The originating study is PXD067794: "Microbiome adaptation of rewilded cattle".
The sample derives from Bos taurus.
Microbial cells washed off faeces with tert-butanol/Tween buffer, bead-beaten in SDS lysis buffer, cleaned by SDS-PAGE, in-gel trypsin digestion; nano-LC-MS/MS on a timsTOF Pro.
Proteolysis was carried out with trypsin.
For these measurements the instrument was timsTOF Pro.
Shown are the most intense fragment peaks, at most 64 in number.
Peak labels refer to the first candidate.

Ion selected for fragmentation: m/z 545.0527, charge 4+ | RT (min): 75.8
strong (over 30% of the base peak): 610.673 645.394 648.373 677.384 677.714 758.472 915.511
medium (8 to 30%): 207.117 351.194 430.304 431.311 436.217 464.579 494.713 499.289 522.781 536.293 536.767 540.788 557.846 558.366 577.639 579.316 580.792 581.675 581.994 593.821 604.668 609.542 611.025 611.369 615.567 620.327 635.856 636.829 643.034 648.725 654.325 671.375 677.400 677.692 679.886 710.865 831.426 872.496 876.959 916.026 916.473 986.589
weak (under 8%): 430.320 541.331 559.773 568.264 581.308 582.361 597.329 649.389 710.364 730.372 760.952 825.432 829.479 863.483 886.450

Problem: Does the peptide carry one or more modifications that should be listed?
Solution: Modifications to report: none.

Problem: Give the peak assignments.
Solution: 430.304 (y_4); 558.366 (y_5 +Q); 645.394 (y_6 +S); 758.472 (y_7 +L); 986.589 (y_9 +DI); 557.846 (y_10^2 +K); 581.675 (y_15^3); 915.511 (y_16^2 +S); 610.673 (y_16^3); 648.373 (y_17^3 +I); 677.384 (y_18^3 +S); 436.217 (b_11^3); 710.364 (b_12^2 +I); 677.692 (b_18^3); 541.331 (y_5-17); 863.483 (y_15-17^2); 540.788 (parent-17^4); 677.714 (y_18^3 M+1); 710.865 (b_12^2 M+1)

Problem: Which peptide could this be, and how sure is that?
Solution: FSISSHYQLKDILSQLGIK
Probability: 0.99

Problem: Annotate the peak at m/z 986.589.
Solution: m/z 986.589 represents y_9, namely the last 9 residues (DILSQLGIK), charge 1+.

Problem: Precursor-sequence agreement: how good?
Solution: We calculate m/z 545.0546, so the error is -3.4 ppm.

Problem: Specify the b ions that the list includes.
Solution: b11, b12 and b18.